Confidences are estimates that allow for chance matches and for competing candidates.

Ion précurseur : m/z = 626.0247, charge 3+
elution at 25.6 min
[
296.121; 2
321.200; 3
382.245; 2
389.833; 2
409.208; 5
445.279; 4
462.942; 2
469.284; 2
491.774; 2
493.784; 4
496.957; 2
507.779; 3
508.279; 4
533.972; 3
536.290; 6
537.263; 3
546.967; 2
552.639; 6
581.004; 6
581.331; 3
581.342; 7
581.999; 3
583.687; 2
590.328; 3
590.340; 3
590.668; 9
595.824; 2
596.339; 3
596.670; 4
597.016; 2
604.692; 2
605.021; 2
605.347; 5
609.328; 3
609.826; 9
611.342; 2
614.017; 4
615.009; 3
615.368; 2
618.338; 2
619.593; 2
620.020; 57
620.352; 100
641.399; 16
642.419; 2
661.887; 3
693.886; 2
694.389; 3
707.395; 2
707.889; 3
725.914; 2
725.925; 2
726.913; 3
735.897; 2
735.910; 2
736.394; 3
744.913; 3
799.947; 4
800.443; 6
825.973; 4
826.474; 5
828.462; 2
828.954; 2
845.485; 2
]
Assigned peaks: 445.28 [y5], 641.40 [y7 +PV], 321.20 [y7^2+], 845.49 [y9 +GF], 491.77 [y10^2+ +H], 605.35 [y12^2+ +AR], 661.89 [y13^2+ +L], 725.91 [y14^2+ +Q], 825.97 [y16^2+ +SI], 618.34 [b11^2+], 744.91 [b14^2+ +PVG], 828.46 [y9-NH3], 296.12 [b3-NH3], 409.21 [b4-NH3], 536.29 [b5-H2O], 537.26 [b5-NH3], 507.78 [b9-NH3^2+], 609.33 [b11-H2O^2+], 609.83 [b11-NH3^2+], 707.40 [b13-H2O^2+], 707.89 [b13-NH3^2+], 735.90 [b14-H2O^2+], 736.39 [b14-NH3^2+], 799.95 [b15-H2O^2+], 800.44 [b15-NH3^2+], 828.95 [b16-NH3^2+], 620.02 [parent-H2O^3+], 620.35 [parent-NH3^3+], 382.25 [int. PVGK], 469.28 [int. QLAR], 508.28 [b9-NH3^2+ isotope], 826.47 [y16^2+ isotope]
Proposed peptides:
- QPSIQLARHGFPVGKGLA - almost certain
Elemental formula: C85H138N26O22 | Calculated monoisotopic mass: 1875.0479 Da | Mass error: +2.3 ppm | Matched intensity: 74% | Cleavages seen: 9 of 17 | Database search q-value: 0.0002 | Protein match: Glutathione hydrolase 1 proenzyme (Ggt1, Q60928) | Location: 157-174 | Species: Mus musculus | Order taken from the database: Q1-P2, S3-I4, A7-R8, G10-F11, P12-V13, K15-A18

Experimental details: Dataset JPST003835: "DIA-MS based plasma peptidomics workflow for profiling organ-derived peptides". Taxonomy: Mus musculus. Experimental condition: material: kidney; extract: endogenous peptide extract. No protease was added before measurement. Recorded on timsTOF HT.